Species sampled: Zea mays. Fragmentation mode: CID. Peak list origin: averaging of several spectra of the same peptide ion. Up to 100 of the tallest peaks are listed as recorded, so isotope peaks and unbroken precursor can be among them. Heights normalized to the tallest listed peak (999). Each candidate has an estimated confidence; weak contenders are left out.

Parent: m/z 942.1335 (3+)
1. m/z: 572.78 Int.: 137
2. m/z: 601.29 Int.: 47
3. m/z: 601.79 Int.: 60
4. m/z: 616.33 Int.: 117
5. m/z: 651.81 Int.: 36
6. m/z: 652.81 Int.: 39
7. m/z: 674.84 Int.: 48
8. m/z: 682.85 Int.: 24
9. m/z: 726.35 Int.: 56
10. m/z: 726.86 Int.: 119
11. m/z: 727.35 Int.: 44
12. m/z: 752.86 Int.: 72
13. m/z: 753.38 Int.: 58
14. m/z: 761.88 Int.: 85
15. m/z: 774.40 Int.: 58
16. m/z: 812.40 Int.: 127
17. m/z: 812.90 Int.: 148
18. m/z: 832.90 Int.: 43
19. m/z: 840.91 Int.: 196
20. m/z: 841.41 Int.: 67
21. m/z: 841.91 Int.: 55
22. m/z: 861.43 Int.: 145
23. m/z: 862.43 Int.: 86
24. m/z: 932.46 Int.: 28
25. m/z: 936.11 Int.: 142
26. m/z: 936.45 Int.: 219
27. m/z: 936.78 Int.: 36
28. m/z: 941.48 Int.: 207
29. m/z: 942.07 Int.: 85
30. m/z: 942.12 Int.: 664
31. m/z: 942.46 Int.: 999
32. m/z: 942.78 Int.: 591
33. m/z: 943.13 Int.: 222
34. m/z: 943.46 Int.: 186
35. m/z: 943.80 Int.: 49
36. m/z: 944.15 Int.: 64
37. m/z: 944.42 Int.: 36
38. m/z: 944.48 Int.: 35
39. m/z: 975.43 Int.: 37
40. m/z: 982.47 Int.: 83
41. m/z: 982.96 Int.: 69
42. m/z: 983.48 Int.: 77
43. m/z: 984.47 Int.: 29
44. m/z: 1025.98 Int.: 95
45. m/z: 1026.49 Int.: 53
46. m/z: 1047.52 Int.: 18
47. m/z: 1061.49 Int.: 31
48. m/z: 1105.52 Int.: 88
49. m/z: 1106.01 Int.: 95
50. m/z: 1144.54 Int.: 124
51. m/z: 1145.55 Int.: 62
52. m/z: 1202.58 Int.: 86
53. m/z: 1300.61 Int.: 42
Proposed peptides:
#1 KPHTNTADLLSWSATGPDASASPAVSSR	0.90
Mods: none; Explained intensity: 79%; Residues the ladder does not order: K1-W12, P23-R28
Ion assignments: 572.78 y12²⁺, 601.29 y13²⁺, 601.79 y13²⁺+i, 616.33 y6, 651.81 y14²⁺, 682.85 b12²⁺, 726.35 b13²⁺, 752.86 b14-H2O²⁺, 753.38 b14-NH3²⁺, 761.88 b14²⁺, 774.40 y8, 812.40 b15²⁺, 812.90 b15²⁺+i, 840.91 b16²⁺, 841.41 b16²⁺+i, 841.91 b16²⁺+2i, 861.43 y9, 862.43 y9+i, 932.46 y10, 936.11 p-H2O³⁺, 936.45 p-H2O³⁺+i, 936.78 p-H2O³⁺+2i, 942.12 p³⁺, 942.46 p³⁺+i, 942.78 p³⁺+2i, 943.13 p³⁺+3i, 982.47 b19²⁺, 982.96 b19²⁺+i, 983.48 b19²⁺+2i, 1025.98 b20²⁺, 1026.49 b20²⁺+i, 1047.52 y11, 1061.49 b21²⁺, 1144.54 y12, 1145.55 y12+i